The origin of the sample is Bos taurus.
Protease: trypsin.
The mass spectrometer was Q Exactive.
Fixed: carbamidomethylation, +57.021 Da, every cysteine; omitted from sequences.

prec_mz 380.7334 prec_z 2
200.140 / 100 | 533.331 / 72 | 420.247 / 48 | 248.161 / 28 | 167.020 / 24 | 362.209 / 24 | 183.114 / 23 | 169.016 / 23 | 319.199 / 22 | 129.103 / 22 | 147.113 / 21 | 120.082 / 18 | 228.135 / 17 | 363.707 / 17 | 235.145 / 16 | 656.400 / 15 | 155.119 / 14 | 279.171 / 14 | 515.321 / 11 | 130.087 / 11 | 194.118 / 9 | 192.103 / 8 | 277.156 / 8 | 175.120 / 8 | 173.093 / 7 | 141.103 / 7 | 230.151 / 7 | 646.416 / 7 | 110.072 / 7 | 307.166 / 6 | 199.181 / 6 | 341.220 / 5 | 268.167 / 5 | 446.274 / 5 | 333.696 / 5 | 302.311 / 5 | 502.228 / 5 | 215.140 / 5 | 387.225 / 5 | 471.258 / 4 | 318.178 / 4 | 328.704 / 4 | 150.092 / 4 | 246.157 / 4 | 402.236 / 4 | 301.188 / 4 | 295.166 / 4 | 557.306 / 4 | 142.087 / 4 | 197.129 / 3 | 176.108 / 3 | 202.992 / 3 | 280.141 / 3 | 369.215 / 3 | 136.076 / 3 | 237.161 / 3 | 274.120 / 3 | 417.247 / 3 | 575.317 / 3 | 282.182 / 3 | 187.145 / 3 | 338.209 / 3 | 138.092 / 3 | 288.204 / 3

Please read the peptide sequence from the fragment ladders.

The precursor, m/z 380.7334 with charge state 2+, has neutral mass 759.452 Da.

y series (read from the C-terminus; start 19.018, water plus a proton):
y1 147.113: +128.095 = K
y2 248.161: +101.048 = T
y3 319.199: +71.038 = A
y4 420.247: +101.048 = T
y5 533.331: +113.084 = L/I
y6 646.416: +113.085 = L/I
Difference between MH+ and the last y ion: 114.04 = N

Reading from the N-terminal end, the b series starts at a proton (1.007):
b2 228.135: +227.128 = a gap that may be A + R, or L/I + N, or Q + V (this step gives no order)
b3 341.220: +113.085 = L/I

Assigned peptide NLLTATK, theoretical mass 759.449 Da. The ladders do not distinguish L from I.

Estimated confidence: 98%
Annotation:
y1+: 147.11
y2+: 248.16
y3+: 319.20
y4+: 420.25
y5+: 533.33
y6+: 646.42
b2+: 228.14
b3+: 341.22
y1-H2O+: 129.10
y1-NH3+: 130.09
y2-H2O+: 230.15
y3-H2O+: 301.19
y4-H2O+: 402.24
y5-H2O+: 515.32
a2+: 200.14
internal TA: 173.09
internal LT-CO: 187.15
internal LT-H2O: 197.13
internal LT: 215.14
internal LTAT: 387.23